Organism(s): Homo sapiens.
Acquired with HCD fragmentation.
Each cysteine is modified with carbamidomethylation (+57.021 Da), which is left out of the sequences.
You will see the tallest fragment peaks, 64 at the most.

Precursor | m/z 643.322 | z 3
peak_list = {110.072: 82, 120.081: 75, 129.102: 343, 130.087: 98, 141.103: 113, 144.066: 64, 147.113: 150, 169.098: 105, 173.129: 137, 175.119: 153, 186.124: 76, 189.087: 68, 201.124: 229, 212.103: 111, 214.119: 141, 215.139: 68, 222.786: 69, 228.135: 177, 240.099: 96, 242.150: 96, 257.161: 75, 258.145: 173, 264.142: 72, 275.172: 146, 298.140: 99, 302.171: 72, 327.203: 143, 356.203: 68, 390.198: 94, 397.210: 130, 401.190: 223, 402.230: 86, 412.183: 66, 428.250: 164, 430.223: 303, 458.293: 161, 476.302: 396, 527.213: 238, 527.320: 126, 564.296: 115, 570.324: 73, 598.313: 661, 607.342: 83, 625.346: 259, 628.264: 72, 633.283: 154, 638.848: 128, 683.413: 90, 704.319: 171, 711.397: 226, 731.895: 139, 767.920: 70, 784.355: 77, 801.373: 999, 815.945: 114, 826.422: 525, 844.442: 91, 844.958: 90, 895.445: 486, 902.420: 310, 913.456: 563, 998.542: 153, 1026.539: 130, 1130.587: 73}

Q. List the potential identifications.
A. RCIPALDSLTPANEDQK
How sure: 99%

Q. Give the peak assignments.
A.
y7: 801.373
b5: 598.313
b8: 913.456
b7: 826.422
b8-H2O: 895.445
y1-H2O: 129.102
y8: 902.420
b3: 430.223
internal PANED: 527.213
internal SL: 201.124
b6: 711.397
y7 2+: 401.190
y2-NH3: 258.145
y6: 704.319
y5: 633.283
a9: 998.542
y1: 147.113
y2: 275.172
internal SL-CO: 173.129
b9: 1026.539
internal PALD: 397.210
b10 2+: 564.296
internal PA-CO: 141.103
internal PA: 169.098
y1-NH3: 130.087
y3: 390.198
a3: 402.230
y2-H2O: 257.161
b4 2+: 264.142
internal SLT: 302.171
b6 2+: 356.203
internal LT: 215.139
internal PANE: 412.183